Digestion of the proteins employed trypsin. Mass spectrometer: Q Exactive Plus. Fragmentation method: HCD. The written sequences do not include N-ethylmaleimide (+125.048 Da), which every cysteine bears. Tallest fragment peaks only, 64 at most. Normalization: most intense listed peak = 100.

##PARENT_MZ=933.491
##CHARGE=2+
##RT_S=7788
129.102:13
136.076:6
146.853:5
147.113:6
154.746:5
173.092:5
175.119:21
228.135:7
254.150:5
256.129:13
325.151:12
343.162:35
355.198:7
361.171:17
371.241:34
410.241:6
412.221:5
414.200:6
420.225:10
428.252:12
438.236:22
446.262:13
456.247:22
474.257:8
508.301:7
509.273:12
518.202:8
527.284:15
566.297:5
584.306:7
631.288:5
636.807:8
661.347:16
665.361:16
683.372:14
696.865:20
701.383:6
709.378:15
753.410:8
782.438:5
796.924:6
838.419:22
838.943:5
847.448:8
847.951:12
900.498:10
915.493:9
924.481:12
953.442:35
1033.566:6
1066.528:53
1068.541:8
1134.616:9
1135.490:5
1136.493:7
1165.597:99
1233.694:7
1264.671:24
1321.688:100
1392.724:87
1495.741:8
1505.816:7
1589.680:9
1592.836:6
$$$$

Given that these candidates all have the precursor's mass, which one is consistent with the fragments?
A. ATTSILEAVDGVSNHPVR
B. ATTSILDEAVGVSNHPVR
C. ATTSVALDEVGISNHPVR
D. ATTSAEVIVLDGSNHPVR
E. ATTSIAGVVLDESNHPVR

Answer: E, ATTSIAGVVLDESNHPVR. Looking at matched b and y ions, we get 15 for A, 15 for B, 12 for C, 12 for D and 23 for E.

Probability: 99%
Fragment annotation: 175.119 (y1), 371.241 (y3), 508.301 (y4), 709.378 (y6), 838.419 (y7), 953.442 (y8), 1066.528 (y9), 1165.597 (y10), 1264.671 (y11), 1321.688 (y12), 661.347 (y12^2), 1392.724 (y13), 696.865 (y13^2), 1505.816 (y14), 753.410 (y14^2), 1592.836 (y15), 796.924 (y15^2), 847.448 (y16^2), 173.092 (b2), 361.171 (b4), 474.257 (b5), 701.383 (b8), 1495.741 (b15), 838.943 (y16-NH3^2), 256.129 (b3-H2O), 343.162 (b4-H2O), 456.247 (b5-H2O), 527.284 (b6-H2O), 584.306 (b7-H2O), 683.372 (b8-H2O), 782.438 (b9-H2O), 446.262 (a5), 924.481 (p-H2O^2), 228.135 (int(AGV)), 847.951 (y16^2 isotope)